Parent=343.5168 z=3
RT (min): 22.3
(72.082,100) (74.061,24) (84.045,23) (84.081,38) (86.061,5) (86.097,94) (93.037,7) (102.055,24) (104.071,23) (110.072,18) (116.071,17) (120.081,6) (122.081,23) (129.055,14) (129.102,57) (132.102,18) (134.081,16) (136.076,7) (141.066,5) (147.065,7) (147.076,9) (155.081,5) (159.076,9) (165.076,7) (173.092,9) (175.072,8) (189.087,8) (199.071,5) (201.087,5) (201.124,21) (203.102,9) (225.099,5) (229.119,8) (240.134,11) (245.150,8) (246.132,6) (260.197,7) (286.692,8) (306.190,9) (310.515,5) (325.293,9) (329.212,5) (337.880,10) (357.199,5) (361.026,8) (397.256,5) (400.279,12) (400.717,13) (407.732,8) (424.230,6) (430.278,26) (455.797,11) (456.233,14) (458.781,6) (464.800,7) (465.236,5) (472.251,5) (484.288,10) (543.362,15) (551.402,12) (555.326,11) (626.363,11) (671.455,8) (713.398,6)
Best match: VESSAASHKL
How sure: very strong, 99%
PTMs: none
Calculated monoisotopic mass: 1027.5298 Da
Backbone bonds with an ion: 9 of 9
Source protein: Protein arginine N-methyltransferase 7 (PRMT7, Q9NVM4)
Order taken from the database: none
Fragment ions: 72.082 immonium V; 84.045 immonium E-H2O; 84.081 immonium K-NH3; 86.097 immonium L/I; 102.055 immonium E; 110.072 immonium H; 132.102 y1+; 201.124 a2+; 229.119 b2+; 260.197 y2+; 357.199 y7++; 397.256 y3+; 400.717 y8++; 424.230 int ASHK; 456.233 y9-H2O++; 465.236 y9++; 484.288 y4+; 555.326 y5+; 626.363 y6+; 713.398 y7+

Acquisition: The sample derives from Homo sapiens. Digestion protocol: none (no protease). Run on Q Exactive, fragmented with HCD.